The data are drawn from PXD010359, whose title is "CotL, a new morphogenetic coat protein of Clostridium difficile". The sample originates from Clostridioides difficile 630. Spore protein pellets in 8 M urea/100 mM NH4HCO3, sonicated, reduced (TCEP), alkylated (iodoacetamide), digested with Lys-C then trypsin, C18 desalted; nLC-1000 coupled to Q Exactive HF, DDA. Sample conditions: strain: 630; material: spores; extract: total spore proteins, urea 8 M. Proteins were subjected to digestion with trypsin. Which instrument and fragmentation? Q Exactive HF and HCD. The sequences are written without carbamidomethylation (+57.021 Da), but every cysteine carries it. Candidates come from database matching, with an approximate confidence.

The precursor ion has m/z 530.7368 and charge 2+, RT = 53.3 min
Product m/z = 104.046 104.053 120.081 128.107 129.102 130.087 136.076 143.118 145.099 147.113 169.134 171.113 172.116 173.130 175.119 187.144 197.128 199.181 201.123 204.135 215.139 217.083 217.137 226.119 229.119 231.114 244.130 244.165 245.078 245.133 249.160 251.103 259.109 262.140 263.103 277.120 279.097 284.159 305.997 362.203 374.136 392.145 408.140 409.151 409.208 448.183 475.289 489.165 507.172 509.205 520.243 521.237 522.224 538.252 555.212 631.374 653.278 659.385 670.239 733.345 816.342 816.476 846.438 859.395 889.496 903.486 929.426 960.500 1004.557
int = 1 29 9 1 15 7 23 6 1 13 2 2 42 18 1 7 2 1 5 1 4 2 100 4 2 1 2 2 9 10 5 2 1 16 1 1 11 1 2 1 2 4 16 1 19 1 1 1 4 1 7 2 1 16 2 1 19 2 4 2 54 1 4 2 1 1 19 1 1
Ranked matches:
- MLYDEFDK: 99%
Modified residues: none | Formula: C48H69N9O16S | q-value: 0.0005 | Source protein: Sporulation stage II, protein E (CD630_26850, Q183C1) | Location: 444-451 | Residues the ladder does not order: none
Ions assigned:
104.053: M immonium
120.081: F immonium
129.102: y(1)-H2O
130.087: y(1)-NH3
136.076: Y immonium
147.113: y(1)
217.083: internal DE-CO
217.137: a(2)
244.130: y(2)-H2O
245.078: internal DE
245.133: b(2)
251.103: internal YD-CO
259.109: internal EF-H2O
262.140: y(2)
263.103: internal FD
277.120: internal EF
279.097: internal YD
374.136: internal DEF-H2O
392.145: internal DEF
408.140: internal YDE
409.208: y(3)
507.172: internal DEFD
520.243: y(4)-H2O
522.224: precursor-NH3++
538.252: y(4)
555.212: internal YDEF
653.278: y(5)
816.342: y(6)
929.426: y(7)